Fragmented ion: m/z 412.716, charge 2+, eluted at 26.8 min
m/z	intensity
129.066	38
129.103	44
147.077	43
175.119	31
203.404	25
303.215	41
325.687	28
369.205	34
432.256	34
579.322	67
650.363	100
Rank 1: SSAFEKR
Confidence: 0.99
Modified residues: none; Monoisotopic mass: 823.4188 Da; Share of listed intensity explained: 78%; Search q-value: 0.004; Protein's organism: Saccharomyces cerevisiae
Interpreted peaks:
129.066	38	?
129.103	44	?
147.077	43	a(2)
175.119	31	y(1)
203.404	25	?
303.215	41	y(2)
325.687	28	y(5)^2+
369.205	34	y(6)^2+
432.256	34	y(3)
579.322	67	y(4)
650.363	100	y(5)

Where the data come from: Organism: Saccharomyces cerevisiae. Sample conditions: material: mitochondria. Enzymatic digestion was performed using trypsin. The instrument in this experiment was Orbitrap Exploris 480.